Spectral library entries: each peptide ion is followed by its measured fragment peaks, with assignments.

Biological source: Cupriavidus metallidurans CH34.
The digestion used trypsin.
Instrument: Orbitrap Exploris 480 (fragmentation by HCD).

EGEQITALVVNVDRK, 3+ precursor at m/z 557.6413
157.134 : 6%
159.076 : 98% = a2
169.061 : 11% = b2-H2O
171.076 : 10%
173.092 : 13%
173.128 : 24%
185.164 : 8%
186.092 : 12%
187.072 : 8% = b2
199.071 : 14%
199.144 : 6%
201.123 : 9%
203.102 : 15%
214.156 : 6%
217.083 : 11%
228.098 : 10%
228.171 : 15%
229.171 : 8%
231.115 : 52%
240.098 : 13%
242.113 : 11%
243.133 : 18%
246.109 : 12%
249.123 : 100%
259.106 : 23%
268.164 : 8% = int(ITA-H2O)
270.108 : 62%
275.207 : 53%
277.118 : 56%
286.176 : 19% = int(ITA)
288.118 : 11% = a3
298.103 : 12% = b3-H2O
303.213 : 14% = y2
308.162 : 9%
315.129 : 10% = int(GEQ)
326.173 : 8%
339.128 : 10%
346.139 : 9%
354.162 : 7%
357.143 : 8%
364.150 : 9%
365.709 : 6% = y6++
372.177 : 23%
374.277 : 25%
385.245 : 7% = int(TALV)
388.150 : 6%
389.148 : 6%
426.160 : 12% = b4-H2O
430.269 : 7%
430.771 : 9%
457.171 : 9%
459.206 : 13%
470.224 : 8%
471.788 : 11% = y8++
473.785 : 14%
475.186 : 6%
487.360 : 19%
503.256 : 8%
509.307 : 9%
510.303 : 6%
517.311 : 10% = y4
544.317 : 8%
552.820 : 17%
573.297 : 9%
602.328 : 13%
608.336 : 16%
616.408 : 26%
617.841 : 8%
618.277 : 7%
618.418 : 10%
619.272 : 7%
631.352 : 33% = y5
673.373 : 8%
691.378 : 15%
713.393 : 8% = y6-NH3
728.448 : 8%
730.425 : 54% = y6
731.411 : 16%
736.872 : 5%
745.447 : 37%
746.451 : 50%
829.488 : 29% = y7
858.533 : 15%
859.538 : 24%
942.572 : 11% = y8
943.555 : 10%
945.565 : 22%
946.566 : 42%
1013.603 : 10% = y9
1016.604 : 9%
1017.603 : 22%
1103.635 : 12%
1104.627 : 42%
1114.656 : 10% = y10
1233.692 : 11%
1234.673 : 14%
Match probability: 99%

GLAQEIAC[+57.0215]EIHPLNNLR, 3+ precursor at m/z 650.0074
157.133 : 3% = int(LA-CO)
166.047 : 2%
169.097 : 3%
171.113 : 41% = b2
175.119 : 8% = y1
183.076 : 10%
185.128 : 2% = int(LA)
197.128 : 6%
199.071 : 2%
200.103 : 26% = int(AQ)
212.103 : 2%
213.087 : 2%
215.139 : 7%
223.155 : 2% = int(IH-CO)
230.112 : 3% = int(QE-CO)
232.075 : 5% = int(AC[+57.0215])
240.099 : 3% = int(QE-H2O)
241.080 : 3%
242.149 : 11% = b3
243.130 : 3%
251.150 : 4% = int(IH)
258.108 : 8% = int(QE)
259.176 : 5%
262.085 : 2% = int(C[+57.0215]E-CO)
270.108 : 4%
288.203 : 2% = y2
290.080 : 8% = int(C[+57.0215]E)
296.160 : 2% = int(EIA-H2O)
308.161 : 2%
312.118 : 4%
313.187 : 2% = int(LAQ)
314.172 : 1% = int(EIA)
325.187 : 2% = int(PLN)
326.170 : 3%
329.145 : 10% = int(AQE)
345.160 : 2% = int(IAC[+57.0215])
353.182 : 3% = b4-NH3
354.165 : 5%
361.117 : 11% = int(AC[+57.0215]E)
363.717 : 3% = y6++
370.206 : 2% = b4
371.193 : 3% = int(QEI)
380.192 : 3% = int(EIH)
383.192 : 3%
402.246 : 4% = y3
403.163 : 4% = int(C[+57.0215]EI)
411.187 : 2%
423.240 : 3%
425.203 : 5%
432.246 : 11% = y7++
442.229 : 3% = int(LAQE)
446.206 : 3%
464.214 : 2%
474.201 : 8% = int(EIAC[+57.0215])
482.225 : 3% = b5-NH3
488.791 : 2% = y8++
494.226 : 2%
499.253 : 4% = b5
512.229 : 3%
516.290 : 5% = y4
540.220 : 3% = int(C[+57.0215]EIH)
553.310 : 2% = y9++
563.622 : 4%
583.264 : 4%
585.233 : 2%
603.245 : 3%
611.258 : 6%
624.816 : 2% = y10-NH3++
629.371 : 5% = y5
633.324 : 11% = y10++
668.843 : 19% = y11++
696.345 : 2%
709.401 : 6% = y6-NH3
710.392 : 2%
713.294 : 2%
714.283 : 2%
724.343 : 3%
725.383 : 9% = y12++
726.425 : 100% = y6
776.940 : 2%
780.900 : 4% = y13-H2O++
789.906 : 9% = y13++
825.395 : 2% = b8-H2O
826.383 : 3% = b8-NH3
835.376 : 2%
844.929 : 2% = y14-H2O++
845.425 : 7% = y14-NH3++
846.442 : 6%
847.459 : 2%
853.386 : 3%
854.404 : 2%
863.484 : 42% = y7
889.949 : 2%
964.412 : 2%
976.568 : 13% = y8
1105.608 : 7% = y9
1265.638 : 9% = y10
1336.679 : 10% = y11
1449.761 : 2% = y12
1450.778 : 2%
Match probability: 99%

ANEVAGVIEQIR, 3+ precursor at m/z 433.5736
136.076 : 26%
136.581 : 2%
141.065 : 6%
143.118 : 5% = int(VA-CO)
144.463 : 3%
147.113 : 5%
155.081 : 18%
158.093 : 15% = a2
164.880 : 2%
169.060 : 8% = b2-NH3
169.096 : 2%
171.112 : 4% = int(VA)
173.093 : 2%
175.119 : 52% = y1
183.113 : 7%
185.092 : 3%
185.164 : 3% = int(VI-CO)
186.087 : 15% = b2
190.207 : 3%
197.129 : 5%
201.123 : 10% = int(EV-CO)
213.086 : 15%
213.160 : 4% = int(VI)
214.155 : 3%
215.138 : 11% = int(IE-CO)
219.113 : 15%
226.081 : 3% = int(NE-H2O)
228.134 : 9% = int(VAG)
229.120 : 3% = int(EV)
240.098 : 5% = int(EQ-H2O)
243.135 : 7% = int(IE)
244.093 : 10% = int(NE)
254.148 : 4%
258.108 : 6% = int(EQ)
267.116 : 7%
271.176 : 10% = y2-NH3
271.406 : 2%
282.181 : 4%
288.202 : 19% = y2
298.102 : 4% = b3-NH3
303.175 : 5%
304.179 : 9%
315.129 : 13% = b3
329.696 : 3% = y5++
339.167 : 3%
343.162 : 8% = int(NEV)
351.165 : 4%
368.196 : 4%
369.175 : 16%
371.193 : 4% = int(IEQ)
381.164 : 3%
385.220 : 3%
387.178 : 3%
389.251 : 3%
397.174 : 6% = b4-NH3
398.183 : 3%
399.236 : 10% = y3-NH3
402.245 : 5%
414.201 : 8% = b4
416.198 : 3%
416.262 : 38% = y3
419.742 : 6%
442.234 : 4%
443.182 : 4%
451.223 : 4%
454.193 : 4%
460.269 : 4%
468.253 : 5%
469.241 : 3%
497.235 : 15%
507.219 : 5%
525.234 : 7% = b6-NH3
527.291 : 15% = y4-H2O
528.288 : 5%
542.259 : 7% = b6
545.304 : 100% = y4
549.315 : 11%
550.308 : 3%
555.325 : 15%
573.348 : 15%
596.307 : 4%
604.388 : 4%
606.289 : 3%
623.343 : 7%
641.345 : 4%
658.387 : 49% = y5
695.411 : 6%
704.392 : 7%
712.383 : 10%
750.388 : 4%
753.388 : 6%
757.461 : 4% = y6
767.237 : 5%
767.404 : 39%
769.400 : 36%
814.479 : 8% = y7
885.514 : 9% = y8
Match probability: 99%

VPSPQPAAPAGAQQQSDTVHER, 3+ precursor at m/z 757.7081
162.507 : 6%
169.097 : 20% = int(PA)
169.134 : 14% = a2
175.120 : 34% = y1
185.093 : 13% = int(PS)
197.128 : 12% = b2
198.124 : 7% = int(PQ-CO)
200.104 : 7% = int(AQ)
226.118 : 67% = int(PQ)
239.114 : 12%
240.099 : 16%
240.133 : 9% = int(PAA)
257.125 : 15% = int(QQ)
284.161 : 9% = b3
295.140 : 7% = int(SPQ-H2O)
297.155 : 13% = int(QPA)
304.161 : 21% = y2
313.149 : 8% = int(SPQ)
328.161 : 7% = int(AQQ)
382.217 : 6%
404.500 : 6%
410.201 : 19% = int(PSPQ)
411.212 : 7%
423.229 : 18%
425.214 : 15% = int(PAGAQ)
441.220 : 44% = y3
465.245 : 18% = int(PQPAA)
477.222 : 9% = y8-H2O++
509.272 : 19% = b5
540.288 : 17% = y4
541.255 : 18% = y9-H2O++
541.747 : 11% = y9-NH3++
553.277 : 9%
564.309 : 10%
588.764 : 8%
596.770 : 14%
597.267 : 18%
605.782 : 21% = y10-NH3++
641.337 : 60% = y5
649.332 : 20%
650.344 : 8%
664.335 : 9%
677.360 : 12% = b7
681.335 : 8%
720.408 : 13% = a8
748.400 : 92% = b8
753.851 : 16% = y14-NH3++
762.360 : 30% = y14++
797.884 : 13% = y15++
843.394 : 100% = y7
844.409 : 30%
857.137 : 7%
873.922 : 8%
881.915 : 32% = y17++
882.432 : 33%
916.485 : 20% = b10
953.423 : 13%
954.434 : 30% = y8-NH3
971.454 : 77% = y8
973.499 : 47% = b11
974.516 : 18%
1044.530 : 29% = b12
1045.551 : 13%
1065.470 : 10%
1081.498 : 10% = y9-H2O
1082.493 : 24% = y9-NH3
1099.512 : 50% = y9
1193.500 : 11%
1210.545 : 15% = y10-NH3
1228.571 : 8%
1355.629 : 15% = y12
1426.644 : 12% = y13
1523.747 : 15%
1524.727 : 11%
Match probability: 98%

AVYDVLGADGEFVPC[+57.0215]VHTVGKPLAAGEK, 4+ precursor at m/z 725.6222
213.160 : 3% = int(VL)
215.102 : 6% = int(DV)
219.149 : 8%
225.160 : 3%
228.134 : 4%
230.096 : 4% = int(PC[+57.0215]-CO)
237.134 : 2% = int(VH)
239.113 : 2% = int(HT)
242.150 : 3% = int(LGA)
244.093 : 7% = int(GAD)
251.102 : 5% = int(YD-CO)
258.091 : 15% = int(PC[+57.0215])
266.151 : 5%
270.181 : 3% = int(VLG)
277.118 : 3% = int(EF)
279.097 : 23% = int(YD)
282.180 : 2% = int(PLA)
286.139 : 4%
289.160 : 3%
301.114 : 3% = int(GADG)
302.098 : 13% = int(DGE)
328.113 : 2%
328.185 : 3% = int(DVL)
333.178 : 8% = y3
334.136 : 9%
343.199 : 2% = y7++
350.171 : 2%
357.161 : 14% = int(VPC[+57.0215])
378.166 : 23% = int(VYD)
385.208 : 5% = int(DVLG)
404.217 : 9% = y4
407.227 : 3%
412.146 : 3%
430.158 : 5%
433.213 : 2%
449.207 : 20% = b4
456.241 : 3%
466.221 : 4%
475.254 : 7% = y5
491.251 : 2% = int(YDVL)
494.217 : 8% = int(PC[+57.0215]VH)
503.247 : 3%
520.281 : 7%
521.948 : 10% = y15+++
539.282 : 2% = int(PLAAGE)
543.240 : 3%
548.273 : 10% = b5
559.219 : 2%
562.287 : 4%
577.241 : 5%
595.249 : 6%
597.279 : 2%
604.345 : 7% = y12++
619.299 : 3%
644.862 : 2%
653.878 : 4% = y13++
661.358 : 5% = b6
662.352 : 3%
676.315 : 8%
685.388 : 26% = y7
687.383 : 2%
690.325 : 2%
694.333 : 8% = int(PC[+57.0215]VHTV)
709.366 : 6%
718.378 : 6% = b7
733.893 : 7% = y14++
751.362 : 3%
757.876 : 2%
773.415 : 14% = y15-H2O++
782.420 : 100% = y15++
789.399 : 3%
813.492 : 3% = y8
823.455 : 3%
831.952 : 15% = y16++
870.505 : 18% = y9
879.449 : 8%
905.491 : 10% = y17++
920.408 : 2%
961.477 : 2%
966.473 : 3%
969.572 : 12% = y10
970.008 : 2% = y18++
998.521 : 4% = y19++
999.020 : 7% = y19++ iso1
1056.030 : 5% = y20++
1070.621 : 17% = y11
1072.637 : 3%
1089.577 : 2%
1090.506 : 5% = b11
1091.530 : 3%
1120.061 : 6% = y22++
1160.625 : 3%
1189.676 : 3% = y12-H2O
1207.681 : 17% = y12
1231.669 : 4%
1306.744 : 4% = y13
1417.727 : 2%
1418.727 : 3%
1466.778 : 2% = y14
1563.830 : 20% = y15
Match probability: 99%